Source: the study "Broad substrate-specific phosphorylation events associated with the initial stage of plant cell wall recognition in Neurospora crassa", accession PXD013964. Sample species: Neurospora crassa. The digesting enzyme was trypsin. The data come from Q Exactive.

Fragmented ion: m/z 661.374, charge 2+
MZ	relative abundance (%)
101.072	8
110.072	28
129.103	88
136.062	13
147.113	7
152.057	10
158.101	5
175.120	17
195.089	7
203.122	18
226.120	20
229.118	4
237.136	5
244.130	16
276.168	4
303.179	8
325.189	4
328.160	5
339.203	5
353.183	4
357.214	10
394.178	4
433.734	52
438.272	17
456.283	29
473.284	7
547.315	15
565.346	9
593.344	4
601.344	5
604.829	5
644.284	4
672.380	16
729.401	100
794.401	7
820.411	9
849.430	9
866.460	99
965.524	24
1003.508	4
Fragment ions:
175.120 → y1
303.179 → y3
473.284 → y5
601.344 → y6
672.380 → y7
729.401 → y8
866.460 → y9
433.734 → y9++
965.524 → y10
547.315 → y11++
604.829 → y12++
229.118 → b2
357.214 → b3
456.283 → b4
593.344 → b5
849.430 → y9-NH3
339.203 → b3-H2O
438.272 → b4-H2O
565.346 → a5
195.089 → internal-HG
237.136 → internal-VH
244.130 → internal-DK
328.160 → internal-GAQA
101.072 → Q immonium
110.072 → H immonium
Call: IDKVHGAQAVAGR (prob. 99%)
Modified residues: none
Calculated monoisotopic mass: 1320.7262 Da
Bonds covered: 10 of 12
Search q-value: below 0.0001
Protein: EBP domain-containing protein (NCU03752, Q1K7C1)
Position in protein: 108-120
Organism: Neurospora crassa
Precursor neutral mass: 1320.733 Da